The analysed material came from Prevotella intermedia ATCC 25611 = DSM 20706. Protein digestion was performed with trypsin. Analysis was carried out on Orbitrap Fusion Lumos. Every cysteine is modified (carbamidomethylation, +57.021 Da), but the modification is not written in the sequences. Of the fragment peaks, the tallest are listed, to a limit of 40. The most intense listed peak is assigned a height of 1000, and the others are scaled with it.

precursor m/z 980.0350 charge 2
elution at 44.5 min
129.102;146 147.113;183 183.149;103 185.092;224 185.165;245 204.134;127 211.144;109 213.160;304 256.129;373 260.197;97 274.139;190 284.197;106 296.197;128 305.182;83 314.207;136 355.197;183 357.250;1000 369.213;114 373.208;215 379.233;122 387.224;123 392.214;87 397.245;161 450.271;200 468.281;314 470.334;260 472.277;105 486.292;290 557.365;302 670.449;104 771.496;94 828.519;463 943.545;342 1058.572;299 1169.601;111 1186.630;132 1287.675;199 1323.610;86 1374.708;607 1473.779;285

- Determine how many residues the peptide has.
  The peptide has 19 residues.

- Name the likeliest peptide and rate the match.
  1. LVTTAVSTQDN[Deamidated]GTLSLPLK | almost certain

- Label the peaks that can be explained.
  [(147.113, "y1"), (260.197, "y2"), (357.250, "y3"), (470.334, "y4"), (557.365, "y5"), (670.449, "y6"), (771.496, "y7"), (828.519, "y8"), (943.545, "y9"), (472.277, "y9^2"), (1058.572, "y10"), (1186.630, "y11"), (1287.675, "y12"), (1374.708, "y13"), (1473.779, "y14"), (213.160, "b2"), (314.207, "b3"), (486.292, "b5"), (129.102, "y1-H2O"), (1169.601, "y11-NH3"), (296.197, "b3-H2O"), (397.245, "b4-H2O"), (468.281, "b5-H2O"), (185.165, "a2"), (183.149, "internal LP-CO"), (211.144, "internal LP"), (256.129, "internal TTA-H2O"), (274.139, "internal TTA"), (373.208, "internal VTTA")]

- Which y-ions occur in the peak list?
  y1, y2, y3, y4, y5, y6, y7, y8, y9, y10, y11, y12, y13 and y14.

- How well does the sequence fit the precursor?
  The m/z should be 980.0359 in theory, so the error is -0.9 ppm.

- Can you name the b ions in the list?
  b2, b3 and b5.